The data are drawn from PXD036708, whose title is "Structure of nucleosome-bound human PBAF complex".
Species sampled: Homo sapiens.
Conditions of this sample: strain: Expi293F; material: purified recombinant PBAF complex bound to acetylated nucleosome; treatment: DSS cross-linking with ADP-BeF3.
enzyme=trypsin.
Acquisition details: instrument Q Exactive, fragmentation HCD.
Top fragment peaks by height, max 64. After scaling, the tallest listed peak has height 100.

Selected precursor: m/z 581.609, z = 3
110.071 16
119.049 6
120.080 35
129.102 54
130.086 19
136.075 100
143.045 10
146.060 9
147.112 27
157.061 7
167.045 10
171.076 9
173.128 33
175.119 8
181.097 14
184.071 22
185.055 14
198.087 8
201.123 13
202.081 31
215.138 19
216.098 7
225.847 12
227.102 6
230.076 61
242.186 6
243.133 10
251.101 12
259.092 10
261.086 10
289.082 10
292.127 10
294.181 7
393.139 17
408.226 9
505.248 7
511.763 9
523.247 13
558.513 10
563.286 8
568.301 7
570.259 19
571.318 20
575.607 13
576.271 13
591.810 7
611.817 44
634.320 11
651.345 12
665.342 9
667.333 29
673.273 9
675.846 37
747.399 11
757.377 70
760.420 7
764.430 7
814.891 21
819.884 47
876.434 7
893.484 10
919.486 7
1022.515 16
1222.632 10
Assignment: NDYQSIEELKDNFK
Confidence: high, 99%
Formula: C76H115N19O28; Intensity explained: 69%; Bond coverage: 12 of 13; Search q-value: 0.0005; Protein match: Bromodomain-containing protein 7 (BRD7, Q9NPI1); Species: Homo sapiens; Order not shown by the fragments: none
Fragment assignments: 147.112 = y1 | 294.181 = y2 | 408.226 = y3 | 523.247 = y4 | 651.345 = y5 | 764.430 = y6 | 1022.515 = y8 | 511.763 = y8²⁺ | 568.301 = y9²⁺ | 1222.632 = y10 | 611.817 = y10²⁺ | 675.846 = y11²⁺ | 757.377 = y12²⁺ | 814.891 = y13²⁺ | 230.076 = b2 | 393.139 = b3 | 129.102 = y1-H2O | 130.086 = y1-NH3 | 634.320 = y5-NH3 | 747.399 = y6-NH3 | 876.434 = y7-NH3 | 667.333 = y11-NH3²⁺ | 202.081 = a2 | 575.607 = parent-H2O³⁺ | 173.128 = internal SI-CO | 198.087 = internal QS-H2O | 201.123 = internal SI | 215.138 = internal IE-CO | 216.098 = internal QS | 242.186 = internal LK | 243.133 = internal IE | 259.092 = internal EE | 292.127 = internal YQ | 120.080 = immonium F | 136.075 = immonium Y